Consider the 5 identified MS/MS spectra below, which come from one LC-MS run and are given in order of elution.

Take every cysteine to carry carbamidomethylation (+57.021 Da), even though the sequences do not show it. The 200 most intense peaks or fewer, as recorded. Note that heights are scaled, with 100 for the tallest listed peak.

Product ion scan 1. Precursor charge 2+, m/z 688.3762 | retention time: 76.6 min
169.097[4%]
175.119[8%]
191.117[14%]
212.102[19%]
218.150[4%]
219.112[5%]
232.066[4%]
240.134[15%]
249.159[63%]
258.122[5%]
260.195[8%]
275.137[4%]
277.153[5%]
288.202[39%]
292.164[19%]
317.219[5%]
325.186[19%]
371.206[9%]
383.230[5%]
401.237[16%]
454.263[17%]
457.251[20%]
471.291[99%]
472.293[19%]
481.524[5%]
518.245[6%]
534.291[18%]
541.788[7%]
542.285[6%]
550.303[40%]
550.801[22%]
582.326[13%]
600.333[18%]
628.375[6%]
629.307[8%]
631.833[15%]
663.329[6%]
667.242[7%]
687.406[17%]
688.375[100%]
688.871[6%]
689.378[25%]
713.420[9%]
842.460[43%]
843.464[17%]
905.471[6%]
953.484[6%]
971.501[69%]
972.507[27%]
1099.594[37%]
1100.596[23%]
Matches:
  LYKEEIEPNLK | 99%
Error: -1.2 ppm; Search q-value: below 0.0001; Source protein: Ketol-acid reductoisomerase (NADP(+)) (ilvC, Q9HVA2); Location: 88-98; Species: Pseudomonas aeruginosa
Peak annotations:
internal PN 212.102
a2 249.159
y2 260.195
b2 277.153
internal YK 292.164
internal PNL 325.186
y4-NH3 454.263
y4 471.291
y4 13C 472.293
b4 534.291
y9-NH3++ 541.788
y9-NH3++ 13C 542.285
y9++ 550.303
y9++ 13C 550.801
y5-H2O 582.326
y5 600.333
y10++ 631.833
b5 663.329
prec++ 688.375
prec++ 13C 688.871
y6 713.420
y7 842.460
y7 13C 843.464
y8-H2O 953.484
y8 971.501
y8 13C 972.507
y9 1099.594
y9 13C 1100.596

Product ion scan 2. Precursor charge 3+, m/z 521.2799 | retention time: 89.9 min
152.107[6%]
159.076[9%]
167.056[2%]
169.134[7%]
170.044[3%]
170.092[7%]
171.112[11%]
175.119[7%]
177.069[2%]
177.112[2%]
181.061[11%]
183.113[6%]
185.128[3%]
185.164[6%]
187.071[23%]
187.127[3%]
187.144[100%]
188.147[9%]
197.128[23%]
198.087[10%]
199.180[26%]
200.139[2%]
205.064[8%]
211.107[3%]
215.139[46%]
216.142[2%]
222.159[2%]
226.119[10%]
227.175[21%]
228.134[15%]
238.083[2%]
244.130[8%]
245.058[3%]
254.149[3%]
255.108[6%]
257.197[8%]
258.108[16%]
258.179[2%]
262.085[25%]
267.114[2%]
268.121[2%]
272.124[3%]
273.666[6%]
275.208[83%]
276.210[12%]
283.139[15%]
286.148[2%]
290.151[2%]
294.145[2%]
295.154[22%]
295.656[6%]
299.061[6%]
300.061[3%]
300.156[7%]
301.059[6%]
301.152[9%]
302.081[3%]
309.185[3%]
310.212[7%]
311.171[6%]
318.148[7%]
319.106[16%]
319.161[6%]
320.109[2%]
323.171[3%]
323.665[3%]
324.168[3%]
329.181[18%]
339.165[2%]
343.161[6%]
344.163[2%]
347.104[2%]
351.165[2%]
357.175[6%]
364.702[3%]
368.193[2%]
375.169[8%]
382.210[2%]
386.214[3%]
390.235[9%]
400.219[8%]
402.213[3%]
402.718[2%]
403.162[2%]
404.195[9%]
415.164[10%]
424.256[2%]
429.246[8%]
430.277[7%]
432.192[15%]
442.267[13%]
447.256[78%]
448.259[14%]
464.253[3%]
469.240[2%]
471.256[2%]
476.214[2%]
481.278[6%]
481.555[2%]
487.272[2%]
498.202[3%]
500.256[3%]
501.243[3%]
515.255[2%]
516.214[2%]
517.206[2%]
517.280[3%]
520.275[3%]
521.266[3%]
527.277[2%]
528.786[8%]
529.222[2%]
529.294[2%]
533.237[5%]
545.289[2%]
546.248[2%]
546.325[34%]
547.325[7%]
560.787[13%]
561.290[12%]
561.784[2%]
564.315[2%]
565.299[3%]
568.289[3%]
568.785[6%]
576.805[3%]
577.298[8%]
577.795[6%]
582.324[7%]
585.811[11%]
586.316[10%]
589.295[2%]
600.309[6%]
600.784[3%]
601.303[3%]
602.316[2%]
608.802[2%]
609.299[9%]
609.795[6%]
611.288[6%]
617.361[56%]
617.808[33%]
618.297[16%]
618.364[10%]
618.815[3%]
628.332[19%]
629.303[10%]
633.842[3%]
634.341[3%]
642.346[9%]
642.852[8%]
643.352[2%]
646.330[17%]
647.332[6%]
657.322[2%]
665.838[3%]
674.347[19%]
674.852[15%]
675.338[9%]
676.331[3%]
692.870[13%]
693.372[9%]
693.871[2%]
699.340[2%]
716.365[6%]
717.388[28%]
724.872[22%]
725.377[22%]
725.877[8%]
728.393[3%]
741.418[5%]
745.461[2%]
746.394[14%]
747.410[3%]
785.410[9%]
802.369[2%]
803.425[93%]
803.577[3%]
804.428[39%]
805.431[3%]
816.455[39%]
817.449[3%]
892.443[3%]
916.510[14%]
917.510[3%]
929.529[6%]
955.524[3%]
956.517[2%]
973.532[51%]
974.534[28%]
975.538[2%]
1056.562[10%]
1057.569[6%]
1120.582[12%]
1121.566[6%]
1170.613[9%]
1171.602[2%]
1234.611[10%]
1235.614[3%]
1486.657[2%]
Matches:
  ITLNM[+15.9949]GLGEAVGDKK | 99%
Error: -0.2 ppm; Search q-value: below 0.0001; Source protein: Large ribosomal subunit protein uL5 (rplE, Q9HWE7); Location: 34-48; Species: Pseudomonas aeruginosa
Peak annotations:
internal GE-CO 159.076
internal GL 171.112
internal M[+15.9949]G-CO 177.069
internal GE 187.071
a2 187.144
a2 13C 188.147
b2-H2O 197.128
internal LN-CO 200.139
internal M[+15.9949]G 205.064
b2 215.139
b2 13C 216.142
internal LN 228.134
internal DK 244.130
y2-H2O 257.197
internal GEA 258.108
y2-NH3 258.179
internal NM[+15.9949] 262.085
internal VGD 272.124
y5++ 273.666
y2 275.208
y2 13C 276.210
internal LGE 300.156
internal GDK 301.152
y6++ 309.185
b3-H2O 310.212
internal TLN-H2O 311.171
internal M[+15.9949]GL 318.148
internal NM[+15.9949]G 319.106
internal NM[+15.9949]G 13C 320.109
internal TLN 329.181
internal AVGD 343.161
internal AVGD 13C 344.163
internal GLGE 357.175
y7-H2O++ 364.702
internal LNM[+15.9949] 375.169
y3 390.235
internal VGDK 400.219
y8++ 402.213
y8++ 13C 402.718
b4-H2O 424.256
y4-H2O 429.246
internal LNM[+15.9949]G 432.192
b4 442.267
y4 447.256
y4 13C 448.259
internal TLNM[+15.9949] 476.214
y10++ 487.272
y11-CH4SO++ 528.786
y5-NH3 529.294
y5 546.325
y5 13C 547.325
y11++ 560.787
y11++ 13C 561.290
b6-CH4SO 582.324
y12-CH4SO++ 585.811
y12-CH4SO++ 13C 586.316
b5 589.295
y12-H2O++ 608.802
y12-NH3++ 609.299
y6 617.361
y12++ 617.808
y6 13C 618.364
y13-NH3++ 665.838
y13++ 674.347
y13++ 13C 674.852
y14-CH4SO++ 692.870
y14-CH4SO++ 13C 693.372
y14-CH4SO++ 13C2 693.871
y14-NH3++ 716.365
y14++ 724.872
y14++ 13C 725.377
y14++ 13C2 725.877
y7-H2O 728.393
y8-H2O 785.410
y8 803.425
y8 13C 804.428
y8 13C2 805.431
y9 916.510
y9 13C 917.510
y10-H2O 955.524
y10 973.532
y10 13C 974.534
y10 13C2 975.538
y11-CH4SO 1056.562
y11-CH4SO 13C 1057.569
y12-CH4SO 1170.613
y12 1234.611
y12 13C 1235.614

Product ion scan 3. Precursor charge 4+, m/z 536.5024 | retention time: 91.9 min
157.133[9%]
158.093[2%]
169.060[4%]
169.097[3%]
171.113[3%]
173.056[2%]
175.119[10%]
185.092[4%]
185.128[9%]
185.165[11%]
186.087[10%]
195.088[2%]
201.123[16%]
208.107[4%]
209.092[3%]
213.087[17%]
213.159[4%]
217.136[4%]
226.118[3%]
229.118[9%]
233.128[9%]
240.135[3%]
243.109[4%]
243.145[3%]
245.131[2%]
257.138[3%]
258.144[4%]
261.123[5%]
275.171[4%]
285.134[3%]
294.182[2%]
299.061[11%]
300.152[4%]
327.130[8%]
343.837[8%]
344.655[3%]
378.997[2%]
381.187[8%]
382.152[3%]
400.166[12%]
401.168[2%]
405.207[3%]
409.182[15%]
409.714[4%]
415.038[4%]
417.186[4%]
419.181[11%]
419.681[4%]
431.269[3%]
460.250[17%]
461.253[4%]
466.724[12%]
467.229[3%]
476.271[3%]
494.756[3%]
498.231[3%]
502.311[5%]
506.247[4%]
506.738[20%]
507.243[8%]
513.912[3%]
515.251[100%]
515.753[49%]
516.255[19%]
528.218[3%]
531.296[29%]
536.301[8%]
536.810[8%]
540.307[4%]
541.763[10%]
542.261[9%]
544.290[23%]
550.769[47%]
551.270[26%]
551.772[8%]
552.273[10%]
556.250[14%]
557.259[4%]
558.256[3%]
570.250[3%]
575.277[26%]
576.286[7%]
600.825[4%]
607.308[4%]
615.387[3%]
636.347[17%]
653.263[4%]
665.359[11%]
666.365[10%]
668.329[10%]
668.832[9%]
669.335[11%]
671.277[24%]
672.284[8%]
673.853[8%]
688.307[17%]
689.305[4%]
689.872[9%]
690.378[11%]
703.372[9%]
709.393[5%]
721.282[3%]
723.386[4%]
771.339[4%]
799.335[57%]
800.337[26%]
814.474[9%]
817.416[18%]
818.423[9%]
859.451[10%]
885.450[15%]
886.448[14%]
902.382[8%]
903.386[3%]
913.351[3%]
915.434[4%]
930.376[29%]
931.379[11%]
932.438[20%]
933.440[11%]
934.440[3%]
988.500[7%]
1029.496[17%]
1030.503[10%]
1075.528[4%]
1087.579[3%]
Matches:
  DGVHFDQMIAPDNKDGQQK | 99%
Error: +0.2 ppm; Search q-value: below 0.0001; Source protein: Insulin-cleaving metalloproteinase outer membrane protein (icmP, Q9HW32); Location: 392-410; Species: Pseudomonas aeruginosa
Peak annotations:
internal IA-CO 157.133
internal GQ-CO 158.093
internal AP 169.097
b2 173.056
internal PD-CO 185.092
internal IA 185.128
internal GQ 186.087
internal PD 213.087
internal MI-CO 217.136
internal NK 243.145
internal MI 245.131
internal HF-CO 257.138
y2-NH3 258.144
y2 275.171
internal HF 285.134
internal PDN 327.130
y9+++ 343.837
a4 381.187
y11+++ 405.207
b4 409.182
y4 460.250
y4 13C 461.253
y8++ 466.724
y8++ 13C 467.229
y9-H2O++ 506.247
y9-NH3++ 506.738
y9-NH3++ 13C 507.243
y9++ 515.251
y9++ 13C 515.753
y9++ 13C2 516.255
internal HFDQ 528.218
y10-H2O++ 541.763
y10-H2O++ 13C 542.261
y10++ 550.769
y10++ 13C 551.270
y10++ 13C2 551.772
y10++ 13C3 552.273
b5 556.250
y5-NH3 558.256
internal PDNKD 570.250
y5 575.277
y11++ 607.308
b6-H2O 653.263
b6 671.277
b6 13C 672.284
y6 703.372
a7 771.339
b7 799.335
b7 13C 800.337
y7 817.416
y7 13C 818.423
a8 902.382
a8 13C 903.386
b8-NH3 913.351
b8 930.376
b8 13C 931.379
y8 932.438
y8 13C 933.440
y8 13C2 934.440
y9 1029.496
y9 13C 1030.503

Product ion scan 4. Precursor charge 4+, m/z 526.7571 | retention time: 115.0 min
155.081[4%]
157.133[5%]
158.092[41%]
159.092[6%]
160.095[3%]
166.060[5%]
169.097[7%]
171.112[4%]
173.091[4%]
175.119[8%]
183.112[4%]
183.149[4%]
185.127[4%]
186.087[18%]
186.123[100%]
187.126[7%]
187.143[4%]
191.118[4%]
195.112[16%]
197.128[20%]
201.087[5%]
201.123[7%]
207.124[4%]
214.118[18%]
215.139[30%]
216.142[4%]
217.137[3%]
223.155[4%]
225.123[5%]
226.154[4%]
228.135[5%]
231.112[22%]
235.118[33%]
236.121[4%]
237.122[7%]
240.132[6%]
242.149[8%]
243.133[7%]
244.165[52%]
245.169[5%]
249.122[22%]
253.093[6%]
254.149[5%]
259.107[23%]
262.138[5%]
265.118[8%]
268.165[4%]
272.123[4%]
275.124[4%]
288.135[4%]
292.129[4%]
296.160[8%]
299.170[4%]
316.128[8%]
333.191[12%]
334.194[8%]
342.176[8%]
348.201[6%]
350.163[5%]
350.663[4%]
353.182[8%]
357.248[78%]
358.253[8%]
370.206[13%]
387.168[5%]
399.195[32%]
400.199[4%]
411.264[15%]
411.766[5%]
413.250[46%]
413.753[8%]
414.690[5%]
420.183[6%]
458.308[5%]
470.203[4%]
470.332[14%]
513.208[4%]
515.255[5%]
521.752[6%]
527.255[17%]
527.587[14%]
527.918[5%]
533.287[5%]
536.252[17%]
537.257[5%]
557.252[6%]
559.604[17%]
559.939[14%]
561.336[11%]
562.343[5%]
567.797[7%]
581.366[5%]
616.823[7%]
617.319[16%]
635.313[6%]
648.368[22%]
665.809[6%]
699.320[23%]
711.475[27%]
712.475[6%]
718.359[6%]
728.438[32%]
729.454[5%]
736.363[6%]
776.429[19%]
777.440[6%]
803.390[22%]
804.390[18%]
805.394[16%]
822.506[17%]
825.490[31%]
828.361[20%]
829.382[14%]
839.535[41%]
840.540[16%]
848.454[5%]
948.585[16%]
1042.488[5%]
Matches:
  NALEPHISAETLEYHHDK | 99%
Error: -1.3 ppm; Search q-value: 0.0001; Source protein: Superoxide dismutase [Fe] (sodB, P53641); Location: 13-30; Species: Pseudomonas aeruginosa
Peak annotations:
a2 158.092
b2 186.087
y2 262.138
b3 299.170
y5++ 350.163
y5++ 13C 350.663
y3 399.195
y3 13C 400.199
y6++ 414.690
y8++ 521.752
y4 536.252
y4 13C 537.257
y14+++ 559.604
y14+++ 13C 559.939
y5 699.320
y6 828.361
y8 1042.488
Further peaks fit a co-eluting peptide: NVQLQIPLK (2+), giving b2 214.118, b3 342.176, y3 357.248, y4 470.332, y6 711.475, y7 839.535

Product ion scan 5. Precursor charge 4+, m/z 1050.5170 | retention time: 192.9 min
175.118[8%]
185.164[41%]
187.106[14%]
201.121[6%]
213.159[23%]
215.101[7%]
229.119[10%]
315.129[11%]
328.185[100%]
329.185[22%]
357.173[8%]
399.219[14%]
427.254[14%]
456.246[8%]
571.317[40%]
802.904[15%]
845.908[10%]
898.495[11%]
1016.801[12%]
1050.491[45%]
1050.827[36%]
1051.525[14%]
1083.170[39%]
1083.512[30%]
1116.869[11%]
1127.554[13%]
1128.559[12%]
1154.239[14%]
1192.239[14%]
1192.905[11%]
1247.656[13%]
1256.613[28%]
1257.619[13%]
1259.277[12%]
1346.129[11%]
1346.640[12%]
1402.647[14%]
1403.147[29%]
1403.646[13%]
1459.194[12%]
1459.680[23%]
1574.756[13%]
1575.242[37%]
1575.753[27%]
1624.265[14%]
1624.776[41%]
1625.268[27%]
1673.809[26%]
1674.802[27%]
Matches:
  LVDVAQDLVVTEIDCGTEHGLLMSPHIEGGDVVEPLGER | 90%
Error: -4.1 ppm; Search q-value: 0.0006; Source protein: DNA-directed RNA polymerase subunit beta' (rpoC, Q9HWC9); Location: 800-838; Species: Pseudomonas aeruginosa
Peak annotations:
y1 175.118
a2 185.164
internal VD-CO 187.106
internal VT 201.121
b2 213.159
internal VD 215.101
y4-NH3++ 229.119
internal AQD 315.129
b3 328.185
b3 13C 329.185
internal QDL 357.173
b4 427.254
internal QDLV 456.246
y5 571.317
y16++ 845.908
y8 898.495
y11 1127.554
y11 13C 1128.559
y12 1256.613
y12 13C 1257.619
y26++ 1402.647
y26++ 13C 1403.147
y26++ 13C2 1403.646
y27++ 1459.194
y16-NH3 1673.809
y16-NH3 13C 1674.802

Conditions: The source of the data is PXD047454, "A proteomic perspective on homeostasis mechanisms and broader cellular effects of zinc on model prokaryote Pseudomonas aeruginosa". The specimen is from Pseudomonas aeruginosa PAO1. Sample details: material: cells; medium: M9 minimal medium; time: 16 h (mid-log phase). Cleavage enzyme: trypsin. MS instrument: Q Exactive.